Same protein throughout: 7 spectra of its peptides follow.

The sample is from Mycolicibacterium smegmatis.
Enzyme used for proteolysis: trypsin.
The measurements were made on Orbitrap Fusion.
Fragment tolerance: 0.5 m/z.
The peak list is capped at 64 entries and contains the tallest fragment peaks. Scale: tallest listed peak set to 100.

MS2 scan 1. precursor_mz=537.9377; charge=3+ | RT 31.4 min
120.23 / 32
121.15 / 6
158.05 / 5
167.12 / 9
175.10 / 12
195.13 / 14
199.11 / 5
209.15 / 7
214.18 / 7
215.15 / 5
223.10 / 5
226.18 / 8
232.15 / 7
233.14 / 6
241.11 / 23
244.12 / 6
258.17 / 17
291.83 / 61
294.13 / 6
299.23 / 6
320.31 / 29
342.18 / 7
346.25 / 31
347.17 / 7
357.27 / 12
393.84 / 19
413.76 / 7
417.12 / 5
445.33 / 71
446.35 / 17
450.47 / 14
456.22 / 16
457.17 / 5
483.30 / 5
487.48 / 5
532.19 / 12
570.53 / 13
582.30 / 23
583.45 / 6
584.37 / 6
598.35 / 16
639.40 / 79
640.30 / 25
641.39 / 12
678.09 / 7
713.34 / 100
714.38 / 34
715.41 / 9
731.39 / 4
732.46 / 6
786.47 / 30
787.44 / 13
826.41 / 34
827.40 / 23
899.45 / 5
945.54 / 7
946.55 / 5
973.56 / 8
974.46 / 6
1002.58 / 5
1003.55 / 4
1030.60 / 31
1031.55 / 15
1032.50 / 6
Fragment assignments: 175.10 y1 | 232.15 y2 | 346.25 y3 | 445.33 y4 | 582.30 y5 | 291.83 y5^2 | 639.40 y6 | 320.31 y6^2 | 786.47 y7 | 393.84 y7^2 | 899.45 y8 | 450.47 y8^2 | 678.09 y12^2 | 258.17 b2 | 483.30 b4 | 598.35 b5 | 713.34 b6 | 357.27 b6^2 | 826.41 b7 | 413.76 b7^2 | 973.56 b8 | 487.48 b8^2 | 1030.60 b9 | 214.18 y2-18 | 241.11 b2-17 | 532.19 precursor-18^3 | 120.23 imm(F) | 446.35 y4 13C | 583.45 y5 13C | 640.30 y6 13C | 714.38 b6 13C | 787.44 y7 13C | 827.40 b7 13C | 974.46 b8 13C | 1031.55 b9 13C
Possible identities:
1. TRPQDDLFGHVNGR (prob. 0.99)

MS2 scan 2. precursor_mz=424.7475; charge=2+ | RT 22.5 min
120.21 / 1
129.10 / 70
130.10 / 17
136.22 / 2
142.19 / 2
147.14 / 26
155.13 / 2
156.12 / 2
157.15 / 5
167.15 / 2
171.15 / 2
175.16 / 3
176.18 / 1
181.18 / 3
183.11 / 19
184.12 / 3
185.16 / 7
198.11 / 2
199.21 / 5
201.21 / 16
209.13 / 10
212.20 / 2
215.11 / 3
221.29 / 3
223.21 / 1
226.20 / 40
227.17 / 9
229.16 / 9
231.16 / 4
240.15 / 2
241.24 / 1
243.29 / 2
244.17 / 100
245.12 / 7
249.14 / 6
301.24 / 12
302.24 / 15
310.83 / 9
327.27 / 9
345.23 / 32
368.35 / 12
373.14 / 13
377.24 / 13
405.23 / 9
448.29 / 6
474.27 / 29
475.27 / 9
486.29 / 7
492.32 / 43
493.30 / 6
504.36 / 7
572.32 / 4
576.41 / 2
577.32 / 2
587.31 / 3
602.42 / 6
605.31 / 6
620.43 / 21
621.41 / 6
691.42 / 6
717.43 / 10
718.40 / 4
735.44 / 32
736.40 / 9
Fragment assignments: 147.14 y1 | 244.17 y2 | 345.23 y3 | 492.32 y4 | 620.43 y5 | 310.83 y5^2 | 735.44 y6 | 368.35 y6^2 | 229.16 b2 | 504.36 b4 | 605.31 b5 | 129.10 y1-18 | 226.20 y2-18 | 327.27 y3-18 | 474.27 y4-18 | 602.42 y5-18 | 717.43 y6-18 | 486.29 b4-18 | 587.31 b5-18 | 201.21 a2 | 120.21 imm(F) | 493.30 y4 13C | 621.41 y5 13C | 736.40 y6 13C
Possible identities:
1. LDKFTPK (prob. 0.99)

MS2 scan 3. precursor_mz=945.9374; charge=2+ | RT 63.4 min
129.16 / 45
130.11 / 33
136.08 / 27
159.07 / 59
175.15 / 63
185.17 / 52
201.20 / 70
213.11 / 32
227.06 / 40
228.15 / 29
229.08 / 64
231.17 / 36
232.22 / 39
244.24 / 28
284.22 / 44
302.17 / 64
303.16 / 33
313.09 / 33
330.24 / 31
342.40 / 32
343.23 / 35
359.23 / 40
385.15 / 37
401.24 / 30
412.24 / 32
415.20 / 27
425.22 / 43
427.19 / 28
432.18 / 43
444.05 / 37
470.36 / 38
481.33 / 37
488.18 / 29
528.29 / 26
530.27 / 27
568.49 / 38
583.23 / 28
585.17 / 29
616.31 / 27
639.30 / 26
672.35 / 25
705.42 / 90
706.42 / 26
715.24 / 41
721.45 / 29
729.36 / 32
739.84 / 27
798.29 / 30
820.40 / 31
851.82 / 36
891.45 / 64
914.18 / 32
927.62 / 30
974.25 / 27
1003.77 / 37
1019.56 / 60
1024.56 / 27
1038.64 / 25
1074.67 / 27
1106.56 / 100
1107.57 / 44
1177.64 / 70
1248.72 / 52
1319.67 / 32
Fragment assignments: 175.15 y1 | 432.18 y3 | 705.42 y6 | 820.40 y7 | 891.45 y8 | 1019.56 y10 | 1106.56 y11 | 1177.64 y12 | 1248.72 y13 | 1319.67 y14 | 229.08 b2 | 342.40 b3 | 530.27 y4-17 | 425.22 b4-18 | 201.20 a2 | 415.20 y3-17 or a4 | 706.42 y6 13C | 1107.57 y11 13C
Possible identities:
1. DLITEAAASGAADGTDEQR (prob. 0.99)

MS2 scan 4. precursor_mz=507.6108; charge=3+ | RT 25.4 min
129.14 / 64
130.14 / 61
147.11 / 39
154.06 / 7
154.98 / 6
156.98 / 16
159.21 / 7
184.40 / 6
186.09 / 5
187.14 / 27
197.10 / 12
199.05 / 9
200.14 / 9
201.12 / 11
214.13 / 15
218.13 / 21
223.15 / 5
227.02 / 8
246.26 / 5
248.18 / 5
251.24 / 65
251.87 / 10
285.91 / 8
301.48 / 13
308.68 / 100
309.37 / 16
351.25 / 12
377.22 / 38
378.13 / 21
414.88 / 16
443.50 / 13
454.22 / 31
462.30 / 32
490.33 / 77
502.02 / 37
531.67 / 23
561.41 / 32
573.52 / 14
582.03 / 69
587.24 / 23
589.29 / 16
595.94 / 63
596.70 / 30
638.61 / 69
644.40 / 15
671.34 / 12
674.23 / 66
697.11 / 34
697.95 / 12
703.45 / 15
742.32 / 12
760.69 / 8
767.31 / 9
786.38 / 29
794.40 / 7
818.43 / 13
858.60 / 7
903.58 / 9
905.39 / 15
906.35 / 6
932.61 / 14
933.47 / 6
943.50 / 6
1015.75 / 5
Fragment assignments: 147.11 y1 | 218.13 y2 | 308.68 y5^2 | 818.43 y7 | 932.61 y8 | 214.13 b2 | 377.22 b3 | 490.33 b4 | 589.29 b5 | 703.45 b6 | 905.39 b8 | 531.67 b9^2 | 595.94 b10^2 | 200.14 y2-18 | 201.12 y2-17 | 197.10 b2-17 | 186.09 a2 | 462.30 a4 | 129.14 a1 or y1-18 | 587.24 b10-17^2 or b10-18^2 | 906.35 b8 13C | 933.47 y8 13C
Possible identities:
1. RGYIVNSDRELAK (prob. 0.99)

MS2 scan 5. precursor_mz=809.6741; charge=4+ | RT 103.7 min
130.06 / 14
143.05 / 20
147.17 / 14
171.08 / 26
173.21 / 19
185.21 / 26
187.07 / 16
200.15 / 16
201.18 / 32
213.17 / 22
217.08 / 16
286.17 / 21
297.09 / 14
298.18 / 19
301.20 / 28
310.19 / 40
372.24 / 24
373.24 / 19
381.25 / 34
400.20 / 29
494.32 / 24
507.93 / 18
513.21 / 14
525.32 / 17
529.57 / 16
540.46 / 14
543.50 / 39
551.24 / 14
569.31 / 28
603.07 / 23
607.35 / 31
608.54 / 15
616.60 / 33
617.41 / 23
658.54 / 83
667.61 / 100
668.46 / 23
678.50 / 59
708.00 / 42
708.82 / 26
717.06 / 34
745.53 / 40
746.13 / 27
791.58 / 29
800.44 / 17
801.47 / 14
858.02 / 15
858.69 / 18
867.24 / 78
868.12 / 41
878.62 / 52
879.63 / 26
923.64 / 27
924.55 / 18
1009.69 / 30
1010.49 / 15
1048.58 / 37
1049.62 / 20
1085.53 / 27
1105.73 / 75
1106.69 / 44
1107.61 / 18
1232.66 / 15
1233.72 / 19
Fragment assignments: 147.17 y1 | 310.19 y2 | 381.25 y3 | 494.32 y4 | 678.50 y6 | 791.58 y7 | 878.62 y8 | 1048.58 y10 | 1105.73 y11 | 171.08 b2 | 286.17 b3 | 507.93 b10^2 | 1085.53 b11 | 543.50 b11^2 | 1232.66 b12 | 717.06 b14^2 | 745.53 b15^2 | 867.24 b17^2 | 923.64 b18^2 | 1009.69 b20^2 | 858.02 b17-18^2 | 607.35 b6 or y5 | 667.61 b13^2 or y13^2 | 879.63 y8 13C | 1049.62 y10 13C | 1106.69 y11 13C
Possible identities:
1. GLDPSHHVNGAFTVGENIGDLGGLSIALLAYK (prob. 0.99)

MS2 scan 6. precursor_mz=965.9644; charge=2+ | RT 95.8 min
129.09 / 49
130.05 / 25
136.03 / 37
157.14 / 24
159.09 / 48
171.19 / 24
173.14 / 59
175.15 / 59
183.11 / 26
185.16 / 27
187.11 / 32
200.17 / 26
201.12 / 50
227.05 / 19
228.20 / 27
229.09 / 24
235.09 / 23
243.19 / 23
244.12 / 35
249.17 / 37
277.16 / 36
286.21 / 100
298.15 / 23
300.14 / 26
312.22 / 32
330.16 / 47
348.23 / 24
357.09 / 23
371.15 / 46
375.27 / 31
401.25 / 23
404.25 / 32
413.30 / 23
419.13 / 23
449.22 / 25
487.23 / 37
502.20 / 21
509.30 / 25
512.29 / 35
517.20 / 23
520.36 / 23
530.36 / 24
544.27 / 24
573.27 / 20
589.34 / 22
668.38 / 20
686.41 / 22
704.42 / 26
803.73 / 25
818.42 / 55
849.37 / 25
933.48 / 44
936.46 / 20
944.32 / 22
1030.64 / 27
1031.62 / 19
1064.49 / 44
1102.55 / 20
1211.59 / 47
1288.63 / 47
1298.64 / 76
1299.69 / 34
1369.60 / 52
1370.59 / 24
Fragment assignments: 175.15 y1 | 375.27 y3 | 589.34 y5 | 818.42 y7 | 933.48 y8 | 1064.49 y9 | 1211.59 y10 | 1298.64 y11 | 1369.60 y12 | 171.19 b2 | 286.21 b3 | 157.14 y1-18 | 544.27 b5-18 | 849.37 b8-18 | 136.03 imm(Y) | 1299.69 y11 13C | 1370.59 y12 13C
Possible identities:
1. IGDLYASFMDTQTIAER (prob. 0.99)

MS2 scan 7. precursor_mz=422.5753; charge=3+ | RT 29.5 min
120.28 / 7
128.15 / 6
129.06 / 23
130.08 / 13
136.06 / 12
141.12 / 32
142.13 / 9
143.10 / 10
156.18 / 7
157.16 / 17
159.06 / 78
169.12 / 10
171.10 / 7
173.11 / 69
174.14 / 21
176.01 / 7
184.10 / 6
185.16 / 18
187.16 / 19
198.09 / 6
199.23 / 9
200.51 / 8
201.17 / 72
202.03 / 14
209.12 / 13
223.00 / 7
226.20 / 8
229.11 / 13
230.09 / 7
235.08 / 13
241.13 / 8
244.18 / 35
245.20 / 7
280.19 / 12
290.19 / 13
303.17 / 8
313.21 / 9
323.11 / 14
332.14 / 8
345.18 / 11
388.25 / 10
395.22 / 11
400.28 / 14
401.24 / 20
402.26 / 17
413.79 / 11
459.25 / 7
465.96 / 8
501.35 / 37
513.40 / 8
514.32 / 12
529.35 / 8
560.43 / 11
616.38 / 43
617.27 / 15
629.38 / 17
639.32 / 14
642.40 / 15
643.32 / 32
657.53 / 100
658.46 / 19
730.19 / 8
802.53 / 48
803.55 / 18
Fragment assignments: 303.17 y2 | 501.35 y4 | 616.38 y5 | 802.53 y6 | 185.16 b2 | 157.16 a2 or y1-18 | 159.06 imm(W) | 617.27 y5 13C | 803.55 y6 13C
Possible identities:
1. IAAAHWDVVKR (prob. 0.99)

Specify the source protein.
PgPepO oligopeptidase Metallo peptidase MEROPS family M13 (MSMEI_0227, I7FCS2).

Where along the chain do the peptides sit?
TRPQDDLFGHVNGR (27-40), DLITEAAASGAADGTDEQR (70-88), IGDLYASFMDTQTIAER (89-105), IAAAHWDVVKR (215-225), LDKFTPK (396-402), RGYIVNSDRELAK (428-440), GLDPSHHVNGAFTVGENIGDLGGLSIALLAYK (548-579).

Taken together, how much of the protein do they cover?
113 of the 666 residues, or 17%.